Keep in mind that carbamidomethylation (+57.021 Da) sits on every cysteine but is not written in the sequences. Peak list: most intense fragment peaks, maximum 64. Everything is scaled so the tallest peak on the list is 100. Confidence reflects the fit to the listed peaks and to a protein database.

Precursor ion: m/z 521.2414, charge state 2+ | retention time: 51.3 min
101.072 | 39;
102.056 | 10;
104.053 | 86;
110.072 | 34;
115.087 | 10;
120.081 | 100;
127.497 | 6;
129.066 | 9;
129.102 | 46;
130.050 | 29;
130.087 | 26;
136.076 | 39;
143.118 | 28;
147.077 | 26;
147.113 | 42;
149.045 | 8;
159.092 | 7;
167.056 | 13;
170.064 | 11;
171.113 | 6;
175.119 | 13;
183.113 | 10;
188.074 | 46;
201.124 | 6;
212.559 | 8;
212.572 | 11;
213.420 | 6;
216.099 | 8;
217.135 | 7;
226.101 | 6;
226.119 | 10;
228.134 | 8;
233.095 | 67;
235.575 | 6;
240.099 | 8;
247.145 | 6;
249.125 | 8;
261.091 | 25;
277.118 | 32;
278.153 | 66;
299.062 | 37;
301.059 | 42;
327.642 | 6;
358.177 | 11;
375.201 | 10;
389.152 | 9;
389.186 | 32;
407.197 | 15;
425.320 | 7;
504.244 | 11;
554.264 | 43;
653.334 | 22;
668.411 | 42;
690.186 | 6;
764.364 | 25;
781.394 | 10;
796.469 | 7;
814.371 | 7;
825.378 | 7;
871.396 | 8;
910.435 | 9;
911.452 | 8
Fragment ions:
147.113	y1+
278.153	y2+
407.197	y3+
554.264	y4+
653.334	y5+
781.394	y6+
910.435	y7+
261.091	b2+
389.152	b3+
129.102	y1-H2O+
130.087	y1-NH3+
389.186	y3-H2O+
764.364	y6-NH3+
233.095	a2+
228.134	int QV
247.145	int VF
249.125	int FE-CO
277.118	int FE
375.201	int QVF
504.244	int EQVF
101.072	Q immonium
102.056	E immonium
104.053	M immonium
120.081	F immonium
Peptide: MEQVFEMK (high, 99%)
Modifications: none; Formula: C45H72N10O14S2; Calculated mass: 1040.4671 Da; Bond coverage: 7 of 7; Protein: Septin-7 (SEPTIN7, Q16181); Protein positions: 357-364; Protein's organism: Homo sapiens; Neutral mass: 1040.468 Da; Peptide ends: one end was not made by the enzyme; Order taken from the database: none

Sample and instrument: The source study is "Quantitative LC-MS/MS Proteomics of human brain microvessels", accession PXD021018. Sample: Homo sapiens. Protein digestion was performed with trypsin. Mass spectrometer Q Exactive HF, fragmentation HCD.